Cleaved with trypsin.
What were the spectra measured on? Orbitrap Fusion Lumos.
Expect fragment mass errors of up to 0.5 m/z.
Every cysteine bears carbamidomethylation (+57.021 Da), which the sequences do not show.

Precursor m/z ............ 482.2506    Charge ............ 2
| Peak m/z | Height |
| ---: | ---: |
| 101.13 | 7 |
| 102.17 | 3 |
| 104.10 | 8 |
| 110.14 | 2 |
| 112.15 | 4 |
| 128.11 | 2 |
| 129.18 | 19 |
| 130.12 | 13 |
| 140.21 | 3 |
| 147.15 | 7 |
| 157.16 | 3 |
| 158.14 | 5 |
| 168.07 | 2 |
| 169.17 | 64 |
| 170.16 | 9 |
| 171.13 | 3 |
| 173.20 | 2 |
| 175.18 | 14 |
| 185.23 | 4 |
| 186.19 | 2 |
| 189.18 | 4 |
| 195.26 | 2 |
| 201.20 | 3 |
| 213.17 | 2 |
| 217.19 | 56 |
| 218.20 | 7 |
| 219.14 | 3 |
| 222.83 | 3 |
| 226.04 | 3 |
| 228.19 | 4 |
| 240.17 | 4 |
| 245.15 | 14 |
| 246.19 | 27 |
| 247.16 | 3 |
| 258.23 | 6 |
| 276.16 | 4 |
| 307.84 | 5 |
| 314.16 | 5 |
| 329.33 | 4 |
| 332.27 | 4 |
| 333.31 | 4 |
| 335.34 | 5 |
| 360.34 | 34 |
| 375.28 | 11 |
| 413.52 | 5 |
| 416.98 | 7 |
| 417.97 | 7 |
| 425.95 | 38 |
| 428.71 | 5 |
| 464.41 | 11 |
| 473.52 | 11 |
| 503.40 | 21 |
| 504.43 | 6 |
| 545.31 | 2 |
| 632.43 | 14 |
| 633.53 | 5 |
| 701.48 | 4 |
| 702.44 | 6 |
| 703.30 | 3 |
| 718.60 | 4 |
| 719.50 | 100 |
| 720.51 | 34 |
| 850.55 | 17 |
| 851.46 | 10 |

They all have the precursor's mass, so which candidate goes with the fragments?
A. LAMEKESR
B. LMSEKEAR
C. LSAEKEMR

B, i.e. LMSEKEAR.

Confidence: 99%
Peak labels:
- y1, 175.18
- y2, 246.19
- y3, 375.28
- y4, 503.40
- y5, 632.43
- y6, 719.50
- y6++, 360.34
- y7, 850.55
- y7++, 425.95
- b2, 245.15
- b3, 332.27
- y1-H2O, 157.16
- y1-NH3, 158.14
- y6-NH3, 702.44
- b3-H2O, 314.16
- a2, 217.19
- precursor-H2O++, 473.52
- immonium M, 104.10
- y4 isotope, 504.43
- y5 isotope, 633.53
- y6-NH3 isotope, 703.30
- y6 isotope, 720.51
- y7 isotope, 851.46